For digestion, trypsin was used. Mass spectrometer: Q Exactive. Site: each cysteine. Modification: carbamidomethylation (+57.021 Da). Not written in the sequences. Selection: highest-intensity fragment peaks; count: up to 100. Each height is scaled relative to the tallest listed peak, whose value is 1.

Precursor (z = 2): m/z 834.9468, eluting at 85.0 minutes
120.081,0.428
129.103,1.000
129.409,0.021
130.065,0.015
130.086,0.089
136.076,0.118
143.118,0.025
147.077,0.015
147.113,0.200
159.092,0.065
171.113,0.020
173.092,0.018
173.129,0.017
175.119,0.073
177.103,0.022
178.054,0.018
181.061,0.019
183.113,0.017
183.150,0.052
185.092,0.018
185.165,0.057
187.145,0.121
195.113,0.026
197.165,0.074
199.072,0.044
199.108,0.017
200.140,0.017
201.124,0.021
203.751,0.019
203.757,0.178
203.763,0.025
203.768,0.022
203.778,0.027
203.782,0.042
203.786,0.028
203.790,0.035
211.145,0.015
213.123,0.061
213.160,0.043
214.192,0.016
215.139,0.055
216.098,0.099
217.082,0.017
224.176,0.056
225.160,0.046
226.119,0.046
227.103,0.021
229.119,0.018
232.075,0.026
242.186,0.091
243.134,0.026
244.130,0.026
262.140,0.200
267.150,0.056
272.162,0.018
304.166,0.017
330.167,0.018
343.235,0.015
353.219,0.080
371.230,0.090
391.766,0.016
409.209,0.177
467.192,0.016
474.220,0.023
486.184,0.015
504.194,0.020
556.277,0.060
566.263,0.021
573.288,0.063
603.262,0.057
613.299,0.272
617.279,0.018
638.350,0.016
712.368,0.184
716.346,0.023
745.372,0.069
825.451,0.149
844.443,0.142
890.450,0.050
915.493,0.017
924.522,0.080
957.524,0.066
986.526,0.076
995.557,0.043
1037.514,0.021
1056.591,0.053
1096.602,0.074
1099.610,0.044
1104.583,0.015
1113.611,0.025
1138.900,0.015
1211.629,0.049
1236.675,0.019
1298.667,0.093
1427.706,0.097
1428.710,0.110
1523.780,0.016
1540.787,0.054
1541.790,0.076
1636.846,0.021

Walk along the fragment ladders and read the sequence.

A precursor at m/z 834.9468 with charge 2+ means a neutral mass of 1667.879 Da.

y series | from C-terminus | start H2O + H+ (19.018):
y1 147.113: +128.095 = K
y2 262.140: +115.027 = D
y3 409.209: +147.069 = F
y4 556.277: +147.068 = F
y5 613.299: +57.022 = G
y6 712.368: +99.069 = V
y7 825.451: +113.083 = L/I
y8 924.522: +99.071 = V
y9 995.557: +71.035 = A
y10 1096.602: +101.045 = T
y11 1211.629: +115.027 = D
y12 1298.667: +87.038 = S
y13 1427.706: +129.039 = E
y14 1540.787: +113.081 = L/I
MH+ exceeds the last y ion by 128.10, corresponding to K

Take a proton (1.007) as the start and read the b series from the N-terminus:
b2 242.186: +241.179 = a gap consistent with K + L/I
b3 371.230: +129.044 = E
b5 573.288: +202.058 = a gap consistent with A + M, or D + S
b7 745.372: +172.084 = a gap consistent with A + T
b8 844.443: +99.071 = V
b9 957.524: +113.081 = L/I
b10 1056.591: +99.067 = V
b11 1113.611: +57.020 = G

So the match is KLESDTAVIVGFFDK, and its mass works out to 1667.877 Da. The ladders do not distinguish L from I.

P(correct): 0.99
Explained peaks: y1-H2O = 129.103; imm. F = 120.081; y5 = 613.299; y1 = 147.113; y2 = 262.140; y6 = 712.368; y3 = 409.209; y7 = 825.451; b8 = 844.443; y13 isotope = 1428.710; y13 = 1427.706; y12 = 1298.667; b2 = 242.186; b3 = 371.230; y1-NH3 = 130.086; b3-H2O = 353.219; y8 = 924.522; y14 isotope = 1541.790; y10 = 1096.602; b7 = 745.372; b9 = 957.524; b5 = 573.288; y4 = 556.277; internal VI-CO = 185.165; b2-H2O = 224.176; internal LE-CO = 215.139; y14 = 1540.787; b10 = 1056.591; y11 = 1211.629; b2-NH3 = 225.160; internal ES-H2O = 199.072; y9 = 995.557; internal VI = 213.160; y2-H2O = 244.130; internal LE = 243.134; internal AV-CO = 143.118; b11 = 1113.611; internal AV = 171.113; internal TA = 173.092; internal TAV = 272.162; internal LES = 330.167; internal VGF = 304.166; internal ES = 217.082; a2 = 214.192; internal GFFD = 467.192; a3 = 343.235